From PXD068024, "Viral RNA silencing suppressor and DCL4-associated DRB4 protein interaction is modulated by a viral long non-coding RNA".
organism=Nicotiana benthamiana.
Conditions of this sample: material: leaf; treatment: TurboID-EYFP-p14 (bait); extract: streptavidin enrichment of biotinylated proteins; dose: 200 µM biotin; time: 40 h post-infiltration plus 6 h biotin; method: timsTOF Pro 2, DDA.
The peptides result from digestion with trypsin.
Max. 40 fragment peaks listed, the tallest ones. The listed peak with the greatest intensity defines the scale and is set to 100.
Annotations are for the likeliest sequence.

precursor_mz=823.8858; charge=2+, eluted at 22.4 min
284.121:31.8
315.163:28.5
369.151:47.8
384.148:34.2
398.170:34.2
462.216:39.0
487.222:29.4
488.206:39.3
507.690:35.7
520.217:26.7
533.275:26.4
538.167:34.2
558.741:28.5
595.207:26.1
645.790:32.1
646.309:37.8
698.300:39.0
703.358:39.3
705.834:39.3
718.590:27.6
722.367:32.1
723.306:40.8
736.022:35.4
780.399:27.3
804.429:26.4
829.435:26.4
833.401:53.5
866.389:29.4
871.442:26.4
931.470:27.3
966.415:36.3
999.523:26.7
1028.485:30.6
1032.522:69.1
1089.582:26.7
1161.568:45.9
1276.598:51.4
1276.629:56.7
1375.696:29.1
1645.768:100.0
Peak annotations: 462.216 is y(4) | 698.300 is b(7)-H2O | 703.358 is y(6) | 931.470 is y(8) | 1032.522 is y(9) | 1161.568 is y(10) | 1276.598 is y(11)
ID: N(+0.98)GVVDETVELQAEDK
P(correct): 0.85
Chemical formula: C68H111N17O30; Mass error: -6.8 ppm; Cleavages seen: 6 of 14; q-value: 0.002